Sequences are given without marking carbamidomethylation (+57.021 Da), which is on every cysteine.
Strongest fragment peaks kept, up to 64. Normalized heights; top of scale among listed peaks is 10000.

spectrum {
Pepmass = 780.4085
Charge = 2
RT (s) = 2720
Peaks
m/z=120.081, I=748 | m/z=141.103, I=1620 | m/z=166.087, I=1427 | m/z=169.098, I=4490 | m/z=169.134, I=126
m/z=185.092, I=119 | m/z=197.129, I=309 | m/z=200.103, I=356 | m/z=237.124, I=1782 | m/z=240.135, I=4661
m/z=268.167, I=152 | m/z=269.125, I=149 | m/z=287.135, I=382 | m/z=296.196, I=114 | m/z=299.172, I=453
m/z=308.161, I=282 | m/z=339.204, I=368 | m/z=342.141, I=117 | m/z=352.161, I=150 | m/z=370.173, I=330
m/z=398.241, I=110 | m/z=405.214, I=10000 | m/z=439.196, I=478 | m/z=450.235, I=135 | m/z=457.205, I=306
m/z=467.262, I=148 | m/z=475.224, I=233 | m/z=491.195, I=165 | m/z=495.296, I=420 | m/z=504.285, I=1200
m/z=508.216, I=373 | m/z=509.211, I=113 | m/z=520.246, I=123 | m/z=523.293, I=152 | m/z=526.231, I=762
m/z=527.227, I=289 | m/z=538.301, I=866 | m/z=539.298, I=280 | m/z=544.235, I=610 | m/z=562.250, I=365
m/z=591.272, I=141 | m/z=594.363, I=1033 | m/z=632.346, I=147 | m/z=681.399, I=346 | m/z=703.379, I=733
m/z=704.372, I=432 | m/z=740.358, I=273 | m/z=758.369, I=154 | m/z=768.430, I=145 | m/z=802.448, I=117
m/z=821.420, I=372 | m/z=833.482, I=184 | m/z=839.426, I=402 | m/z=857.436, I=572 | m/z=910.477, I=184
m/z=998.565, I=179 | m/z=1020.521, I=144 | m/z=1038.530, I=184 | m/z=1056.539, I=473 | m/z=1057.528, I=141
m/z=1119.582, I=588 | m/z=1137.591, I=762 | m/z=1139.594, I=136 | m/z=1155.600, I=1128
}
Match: GGATTSSPVVAQVPAAF (0.99)
Formula: C69H110N18O23; Monoisotopic mass: 1558.7991 Da; Precursor error: +2.1 ppm; Intensity explained: 84%; Backbone bonds with an ion: 10 of 16; Source protein: Polyhomeotic-like protein 1 (PHC1, P78364); Location: 607-623; Organism: Homo sapiens; Order taken from the database: G1-T4, T5-S7, P8-V9
Marked peaks:
m/z 120.081: imm. F
m/z 141.103: internal PA-CO
m/z 166.087: y1
m/z 169.098: internal PA
m/z 169.134: internal PV-CO
m/z 185.092: internal SP
m/z 197.129: internal PV
m/z 200.103: internal AQ
m/z 237.124: y2
m/z 240.135: internal PAA
m/z 268.167: internal VPA
m/z 269.125: b4-H2O
m/z 287.135: b4
m/z 296.196: internal PVV
m/z 299.172: internal VAQ
m/z 308.161: y3
m/z 339.204: internal VPAA
m/z 370.173: b5-H2O
m/z 398.241: internal VVAQ
m/z 405.214: y4
m/z 457.205: b6-H2O
m/z 495.296: internal PVVAQ
m/z 504.285: y5
m/z 544.235: b7-H2O
m/z 562.250: b7
m/z 594.363: internal PVVAQV
m/z 632.346: y6
m/z 703.379: y7
m/z 740.358: b9-H2O
m/z 758.369: b9
m/z 802.448: y8
m/z 839.426: b10-H2O
m/z 857.436: b10
m/z 910.477: b11-H2O
m/z 998.565: y10
m/z 1038.530: b12-H2O
m/z 1056.539: b12
m/z 1137.591: b13-H2O
m/z 1155.600: b13

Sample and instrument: Sampled organism(s): Homo sapiens. The spectra were recorded with HCD fragmentation.